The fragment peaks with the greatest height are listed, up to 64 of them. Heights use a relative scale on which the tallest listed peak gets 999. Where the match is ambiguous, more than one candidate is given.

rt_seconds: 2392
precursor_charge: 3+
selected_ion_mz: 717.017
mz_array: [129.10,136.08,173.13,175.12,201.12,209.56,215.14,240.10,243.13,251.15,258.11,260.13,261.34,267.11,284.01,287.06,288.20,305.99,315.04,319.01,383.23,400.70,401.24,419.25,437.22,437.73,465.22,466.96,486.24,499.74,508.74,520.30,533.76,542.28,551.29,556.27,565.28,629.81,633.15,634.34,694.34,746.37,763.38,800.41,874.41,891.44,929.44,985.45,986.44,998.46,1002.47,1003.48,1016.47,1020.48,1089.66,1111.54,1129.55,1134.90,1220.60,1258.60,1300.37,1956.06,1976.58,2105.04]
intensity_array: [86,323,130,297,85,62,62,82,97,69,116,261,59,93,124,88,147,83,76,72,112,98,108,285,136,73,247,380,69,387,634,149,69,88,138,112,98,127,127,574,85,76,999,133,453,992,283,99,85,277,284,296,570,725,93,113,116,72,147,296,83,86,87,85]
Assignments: {"175.12": "y_1 +R", "288.20": "y_2 +L", "419.25": "y_3 +M", "520.30": "y_4 +T", "634.34": "y_5 +N", "763.38": "y_6 +E", "891.44": "y_7 +Q", "1020.48": "y_8 +E", "1220.60": "y_10 +SL", "800.41": "b_6", "400.70": "b_6++", "929.44": "b_7 +E", "465.22": "b_7++", "1016.47": "b_8 +S", "508.74": "b_8++", "1129.55": "b_9 +L", "565.28": "b_9++", "1258.60": "b_10 +E", "629.81": "b_10++", "874.41": "y_7-NH3", "437.22": "y_7-H2O++", "1002.47": "y_8-H2O", "998.46": "b_8-H2O", "499.74": "b_8-H2O++", "1111.54": "b_9-H2O", "556.27": "b_9-H2O++", "173.13": "int. SL-CO", "201.12": "int. SL", "215.14": "int. LE-CO", "240.10": "int. EQ-H2O", "243.13": "int. LE", "251.15": "int. LH", "258.11": "int. EQ", "267.11": "int. HE", "136.08": "immonium Y", "1003.48": "y_8-H2O 13C"}
Putative IDs:
  KLHEEYESLEQENTMLR [confident]
PTMs: none | Monoisotopic mass: 2148.0157 Da | Protein's organism: Homo sapiens | Precursor neutral mass: 2148.029 Da | Order not fixed by the main ion series: K1-Y6

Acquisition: The sample originates from Homo sapiens. Peptide fragmentation: HCD.